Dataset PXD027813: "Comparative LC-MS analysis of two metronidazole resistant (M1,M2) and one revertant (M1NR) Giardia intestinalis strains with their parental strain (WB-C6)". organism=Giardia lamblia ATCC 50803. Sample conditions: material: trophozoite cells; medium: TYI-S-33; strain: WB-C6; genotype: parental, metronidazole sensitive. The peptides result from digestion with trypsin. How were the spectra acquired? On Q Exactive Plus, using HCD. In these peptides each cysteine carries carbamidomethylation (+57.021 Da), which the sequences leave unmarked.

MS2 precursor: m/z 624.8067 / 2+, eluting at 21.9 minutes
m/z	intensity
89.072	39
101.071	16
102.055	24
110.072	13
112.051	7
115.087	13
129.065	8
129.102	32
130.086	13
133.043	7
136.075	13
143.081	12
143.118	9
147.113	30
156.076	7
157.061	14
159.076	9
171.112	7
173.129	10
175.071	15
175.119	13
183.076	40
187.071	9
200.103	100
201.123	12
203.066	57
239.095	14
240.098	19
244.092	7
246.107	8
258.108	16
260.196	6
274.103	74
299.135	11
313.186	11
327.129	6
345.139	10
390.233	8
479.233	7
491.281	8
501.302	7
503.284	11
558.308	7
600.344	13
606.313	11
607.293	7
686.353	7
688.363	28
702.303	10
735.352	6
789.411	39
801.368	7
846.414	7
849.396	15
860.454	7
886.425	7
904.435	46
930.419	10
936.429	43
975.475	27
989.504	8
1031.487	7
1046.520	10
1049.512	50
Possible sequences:
- AQLSNEDTSGVK [0.99]
Modifications: none
Chemical formula: C50H85N15O22
Intensity explained: 37%
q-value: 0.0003
Protein match: Uncharacterized protein (GL50803_004597, A0A644F7D5)
Measured neutral mass: 1247.599 Da
Fragment assignments:
* 101.071 = imm Q
* 102.055 = imm E
* 129.102 = y1-H2O+
* 130.086 = y1-NH3+
* 147.113 = y1+
* 183.076 = b2-NH3+
* 200.103 = b2+
* 246.107 = internal TSG
* 313.186 = b3+
* 390.233 = y4+
* 491.281 = y5+
* 606.313 = y6+
* 735.352 = y7+
* 849.396 = y8+
* 936.429 = y9+
* 1049.512 = y10+